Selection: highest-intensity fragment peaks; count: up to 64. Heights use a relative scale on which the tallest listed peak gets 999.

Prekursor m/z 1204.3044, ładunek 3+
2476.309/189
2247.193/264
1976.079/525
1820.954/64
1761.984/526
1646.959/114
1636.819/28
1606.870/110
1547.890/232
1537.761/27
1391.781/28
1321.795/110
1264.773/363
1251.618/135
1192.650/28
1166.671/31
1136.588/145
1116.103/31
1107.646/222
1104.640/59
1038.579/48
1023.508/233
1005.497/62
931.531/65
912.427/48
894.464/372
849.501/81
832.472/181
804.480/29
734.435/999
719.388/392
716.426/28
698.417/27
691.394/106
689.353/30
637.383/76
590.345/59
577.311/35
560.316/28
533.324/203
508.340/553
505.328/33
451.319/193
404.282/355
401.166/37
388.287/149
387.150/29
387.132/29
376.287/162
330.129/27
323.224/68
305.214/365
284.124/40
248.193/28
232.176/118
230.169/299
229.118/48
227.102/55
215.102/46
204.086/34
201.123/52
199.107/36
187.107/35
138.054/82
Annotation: 734.44: y(4), 508.34: y(2), 1761.98: b(11), 1976.08: b(13), 719.39: b(4), 894.46: y(5), 305.21: cleaved tag, 1264.77: b(6), 404.28: b(1), 2247.19: b(16), 1023.51: y(6), 1547.89: b(9), 533.32: b(2), 451.32: y(1), 832.47: b(5), 376.29: a(1), 1136.59: y(7), 1251.62: y(8), 1646.96: b(10), 1321.80: b(7), 691.39: a(4), 637.38: y(3), 1005.50: y(6)-H2O, 590.35: b(3), 227.10: int PE, 201.12: int EV-CO, 229.12: int EV, 215.10: int VD, 284.12: int GPE, 401.17: int GDID, 199.11: int PE-CO, 187.11: int VD-CO, 505.33: a(2), 804.48: a(5), 387.15: int DVGD, 387.13: int EC[Carbamidomethyl]P, 716.43: y(4)-H2O, 330.13: int DVD
Leading candidate: [TMTpro]-VEGELK[TMTpro]GPEVDVDVGDIDIEC[Carbamidomethyl]PEGK[TMTpro]
Confidence in the match: firm, 99%
Lower-ranked matches: none
Modified residues: a TMTpro tag on the N-terminus, a TMTpro tag on K6, carbamidomethylation on C21 and a TMTpro tag on K25
Chemical formula: C138[13C]21H259N31[15N]6O54S
Monoisotopic mass: 3609.8905 Da
Error: +0.2 ppm
Cleavages seen: 20 of 24
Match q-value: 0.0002
Source protein: AHNAK nucleoprotein (Ahnak, E9Q616)
Organism: Mus musculus

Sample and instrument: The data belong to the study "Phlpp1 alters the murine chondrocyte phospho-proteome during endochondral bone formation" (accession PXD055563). The sample derives from Mus musculus. Conditions of this sample: material: chondrocytes; extract: total protein (unenriched); fraction: 03. Proteins were subjected to digestion with trypsin. Which instrument? Orbitrap Fusion Lumos.